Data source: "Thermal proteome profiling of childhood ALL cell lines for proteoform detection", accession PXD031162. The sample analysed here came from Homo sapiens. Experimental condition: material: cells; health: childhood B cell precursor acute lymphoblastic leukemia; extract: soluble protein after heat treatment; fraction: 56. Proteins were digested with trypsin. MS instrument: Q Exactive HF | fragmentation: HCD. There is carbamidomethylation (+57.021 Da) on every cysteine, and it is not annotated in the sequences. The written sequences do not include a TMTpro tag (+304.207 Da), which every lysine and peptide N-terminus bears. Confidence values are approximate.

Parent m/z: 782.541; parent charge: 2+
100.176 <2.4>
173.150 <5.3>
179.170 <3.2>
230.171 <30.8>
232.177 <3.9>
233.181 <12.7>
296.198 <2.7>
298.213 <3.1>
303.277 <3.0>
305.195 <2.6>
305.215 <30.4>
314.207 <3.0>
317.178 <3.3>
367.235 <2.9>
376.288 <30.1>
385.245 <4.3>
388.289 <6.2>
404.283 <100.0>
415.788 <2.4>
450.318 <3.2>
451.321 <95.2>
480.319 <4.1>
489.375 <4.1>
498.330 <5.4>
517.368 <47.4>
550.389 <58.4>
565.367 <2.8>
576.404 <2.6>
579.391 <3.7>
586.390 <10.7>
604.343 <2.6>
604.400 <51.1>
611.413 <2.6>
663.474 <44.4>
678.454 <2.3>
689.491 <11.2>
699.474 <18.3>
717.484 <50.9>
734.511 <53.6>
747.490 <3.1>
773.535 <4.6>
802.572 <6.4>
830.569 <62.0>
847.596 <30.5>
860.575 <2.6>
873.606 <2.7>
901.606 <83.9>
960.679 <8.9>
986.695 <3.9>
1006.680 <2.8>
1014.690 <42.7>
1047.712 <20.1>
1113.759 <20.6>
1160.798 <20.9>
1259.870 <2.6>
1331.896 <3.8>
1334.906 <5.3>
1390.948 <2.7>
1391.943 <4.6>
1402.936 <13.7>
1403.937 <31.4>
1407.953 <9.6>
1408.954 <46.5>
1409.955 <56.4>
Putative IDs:
* VLSLLALVK [99%]
Modifications: only the fixed ones; Calculated mass: 1563.0620 Da; Intensity explained: 76%; Cleavages seen: 8 of 8; Source protein: Proteasome activator complex subunit 2 (PSME2, Q9UL46); Position in protein: 100-108; Protein's organism: Homo sapiens; Neutral mass: 1563.067 Da
Identified fragments: 296.198 LSL-H2O internal, 298.213 LLA internal, 305.215 whole tag, 314.207 LSL internal, 376.288 a1+, 385.245 SLLA internal, 404.283 b1+, 415.788 y5-NH3++, 451.321 y1+, 489.375 a2+, 517.368 b2+, 550.389 y2+, 576.404 a3+, 586.390 b3-H2O+, 604.400 b3+, 663.474 y3+, 689.491 a4+, 699.474 b4-H2O+, 717.484 b4+, 734.511 y4+, 773.535 precursor-H2O++, 802.572 a5+, 830.569 b5+, 847.596 y5+, 873.606 a6+, 901.606 b6+, 960.679 y6+, 986.695 a7+, 1014.690 b7+, 1047.712 y7+, 1113.759 b8+, 1160.798 y8+